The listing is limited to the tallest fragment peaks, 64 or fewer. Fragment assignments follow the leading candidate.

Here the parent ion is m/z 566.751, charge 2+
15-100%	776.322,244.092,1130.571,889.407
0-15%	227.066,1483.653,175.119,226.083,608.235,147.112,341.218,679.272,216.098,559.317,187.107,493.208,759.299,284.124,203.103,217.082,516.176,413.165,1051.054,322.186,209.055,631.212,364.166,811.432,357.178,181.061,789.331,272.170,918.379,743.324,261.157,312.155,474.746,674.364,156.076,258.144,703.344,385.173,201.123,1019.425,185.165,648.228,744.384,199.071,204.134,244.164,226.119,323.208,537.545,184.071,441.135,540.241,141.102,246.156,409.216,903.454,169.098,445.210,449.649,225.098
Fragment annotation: 147.112 = y1 +K | 261.157 = y2 +N | 364.166 = y3 +C | 493.208 = y4 +E | 608.235 = y5 +D | 679.272 = y6 +A | 776.322 = y7 +P | 889.407 = y8 +L | 445.210 = y8²⁺ | 244.092 = b2 +DQ | 357.178 = b3 +L | 759.299 = y7-NH3 | 226.083 = b2-H2O | 227.066 = b2-NH3 | 216.098 = a2 | 141.102 = int. PA-CO | 169.098 = int. PA | 284.124 = int. PAD | 413.165 = int. PADE | 516.176 = int. PADEC
Possible sequences:
1. DQLPADECNK 0.99
Mods: none | Molecular formula: C45H73N13O19S | Matched intensity: 69% | Bond coverage: 8 of 9 | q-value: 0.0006 | From protein: Stress-70 protein, mitochondrial (HSPA9, P38646) | Position in protein: 601-610 | Neutral mass: 1131.487 Da | Stretches of unproven order: D1-Q2

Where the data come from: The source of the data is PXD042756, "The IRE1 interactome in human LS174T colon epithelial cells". Material from Homo sapiens was analysed. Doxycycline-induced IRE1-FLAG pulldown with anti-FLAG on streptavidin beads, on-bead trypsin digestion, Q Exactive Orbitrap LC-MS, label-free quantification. Protease for the digest: trypsin. MS used: Q Exactive. Note that fragments of known charge are reported as if singly charged.